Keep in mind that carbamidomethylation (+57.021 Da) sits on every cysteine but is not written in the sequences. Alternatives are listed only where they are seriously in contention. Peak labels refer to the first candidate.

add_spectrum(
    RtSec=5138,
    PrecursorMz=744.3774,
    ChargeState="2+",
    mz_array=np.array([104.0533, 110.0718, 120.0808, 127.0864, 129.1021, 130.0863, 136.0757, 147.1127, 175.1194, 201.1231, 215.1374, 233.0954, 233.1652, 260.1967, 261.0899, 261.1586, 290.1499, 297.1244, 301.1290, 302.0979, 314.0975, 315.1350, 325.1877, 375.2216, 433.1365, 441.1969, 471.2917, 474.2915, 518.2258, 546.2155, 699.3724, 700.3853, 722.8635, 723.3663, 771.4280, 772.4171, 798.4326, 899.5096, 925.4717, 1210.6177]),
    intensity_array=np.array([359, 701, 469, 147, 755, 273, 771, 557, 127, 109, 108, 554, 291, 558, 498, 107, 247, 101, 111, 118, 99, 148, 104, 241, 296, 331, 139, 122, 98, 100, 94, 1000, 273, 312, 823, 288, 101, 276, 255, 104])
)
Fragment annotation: y_1 = 147.1127 | y_2 = 260.1967 | y_3 = 375.2216 | y_4 = 474.2915 | y_6 = 700.3853 | y_7 = 771.4280 | b_2 = 261.0899 | b_4 = 433.1365 | b_5 = 546.2155 | y_1-H2O = 129.1021 | y_1-NH3 = 130.0863 | y_11-NH3 = 1210.6177 | a_2 = 233.0954 | a_5 = 518.2258 | EGD internal = 302.0979 | PEVD internal = 441.1969 | imm M = 104.0533
Leading candidate: MEGDLK[Carbamyl]APEVDIK
Confidence in the match: 55%
Close rivals: [Carbamyl]-MEGDLKAPEVDIK 40%
From protein: Neuroblast differentiation-associated protein AHNAK (AHNAK, Q09666) | Protein positions: 4026-4038 | Taxon: Homo sapiens | Observed mass: 1486.740 Da

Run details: This sample is of Homo sapiens origin. The enzyme used for digestion was trypsin. Method used for fragmentation: HCD.